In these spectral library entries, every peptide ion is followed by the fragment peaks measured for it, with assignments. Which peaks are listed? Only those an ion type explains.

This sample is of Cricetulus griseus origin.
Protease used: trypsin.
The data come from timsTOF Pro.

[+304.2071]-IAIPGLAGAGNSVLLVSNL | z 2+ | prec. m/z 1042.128
202.081, 7 (internal NS)
227.173, 3 (internal LL)
333.180, 5 (y3)
418.301, 7 (b1)
425.314, 3 (internal VLLV)
489.335, 7 (b2)
602.418, 64 (b3)
756.492, 4 (b5)
869.574, 19 (b6)
940.614, 23 (b7)
997.635, 10 (b8)
1068.671, 24 (b9)
1125.679, 17 (b10)
1239.747, 14 (b11)
1308.752, 69 (b12-H2O)
1326.770, 81 (b12)
1407.812, 100 (b13-H2O)
1425.851, 31 (b13)
1520.905, 15 (b14-H2O)
1538.925, 48 (b14)
1633.983, 5 (b15-H2O)
1651.984, 11 (b15)
Reliability: near certain, 99%

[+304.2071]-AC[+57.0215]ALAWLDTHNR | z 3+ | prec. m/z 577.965
110.073, 88 (Imm-H)
159.092, 100 (Imm-W)
175.119, 40 (y1)
305.212, 11 (cleaved tag)
376.258, 27 (b1)
508.291, 10 (a2)
527.279, 28 (y4)
536.282, 47 (b2)
607.319, 71 (b3)
642.292, 35 (y5)
692.406, 13 (a4)
720.399, 7 (b4)
755.374, 24 (y6)
791.451, 33 (b5)
924.426, 6 (y7-NH3)
1012.500, 9 (y8)
1196.621, 7 (y10)
Reliability: near certain, 99%

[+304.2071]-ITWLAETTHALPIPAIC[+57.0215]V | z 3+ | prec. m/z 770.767
110.072, 42 (Imm-H)
390.304, 4 (a1)
559.291, 7 (y5)
679.374, 46 (b9++)
705.422, 13 (b3)
818.511, 16 (b4)
1101.620, 9 (b7-H2O)
1339.742, 22 (b9-H2O)
1400.784, 9 (a10)
1428.774, 100 (b10)
1513.864, 9 (a11)
1541.853, 83 (b11)
1751.998, 42 (b13)
1849.055, 5 (b14)
1920.081, 6 (b15)
2033.181, 4 (b16)
Reliability: near certain, 99%